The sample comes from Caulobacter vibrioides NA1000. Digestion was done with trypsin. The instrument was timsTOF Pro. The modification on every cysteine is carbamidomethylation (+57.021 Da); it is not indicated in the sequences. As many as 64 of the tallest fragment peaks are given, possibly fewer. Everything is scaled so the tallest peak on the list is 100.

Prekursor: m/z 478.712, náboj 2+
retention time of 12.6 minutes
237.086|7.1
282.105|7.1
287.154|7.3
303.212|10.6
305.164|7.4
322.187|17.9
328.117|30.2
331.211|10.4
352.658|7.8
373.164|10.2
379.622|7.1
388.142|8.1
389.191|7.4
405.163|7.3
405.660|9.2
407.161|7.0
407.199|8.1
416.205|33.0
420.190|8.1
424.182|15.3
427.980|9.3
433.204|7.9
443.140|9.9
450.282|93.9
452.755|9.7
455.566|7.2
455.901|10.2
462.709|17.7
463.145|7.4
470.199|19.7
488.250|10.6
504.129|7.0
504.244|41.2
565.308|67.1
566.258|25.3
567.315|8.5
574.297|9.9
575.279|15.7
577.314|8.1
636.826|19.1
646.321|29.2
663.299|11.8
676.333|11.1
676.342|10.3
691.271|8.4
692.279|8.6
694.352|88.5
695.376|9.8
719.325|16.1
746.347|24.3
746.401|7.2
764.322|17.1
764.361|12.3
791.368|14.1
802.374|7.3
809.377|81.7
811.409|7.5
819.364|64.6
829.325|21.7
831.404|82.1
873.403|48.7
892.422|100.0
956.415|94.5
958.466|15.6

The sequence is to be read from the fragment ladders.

Precursor neutral mass is 955.409 Da (m/z 478.712, charge state 2+).

y ions in order from the C-terminus, measured from water plus a proton (19.018):
y2 303.212: +284.194 = tentatively K + R, order unknown
y3 450.282: +147.070 = F
y4 565.308: +115.026 = D
y5 694.352: +129.044 = E
y6 809.377: +115.025 = D
Subtracting the last y ion from MH+: 147.04 = M(+15.99)

Combined: M[Oxidation]DEDF{284.194}. These steps give only the mass of each gap.

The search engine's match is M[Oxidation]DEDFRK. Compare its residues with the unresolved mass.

284.194: RK, 284.196 by calculation
The peptide's calculated mass is 955.407 Da.

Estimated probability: 99%
Labelled peaks: 303.21 is y2 +RK | 450.28 is y3 +F | 565.31 is y4 +D | 694.35 is y5 +E | 809.38 is y6 +D | 405.66 is b6++ | 676.34 is y5-H2O | 791.37 is y6-H2O | 443.14 is b4-CH4SO | 470.20 is prec-NH3++ | 956.42 is prec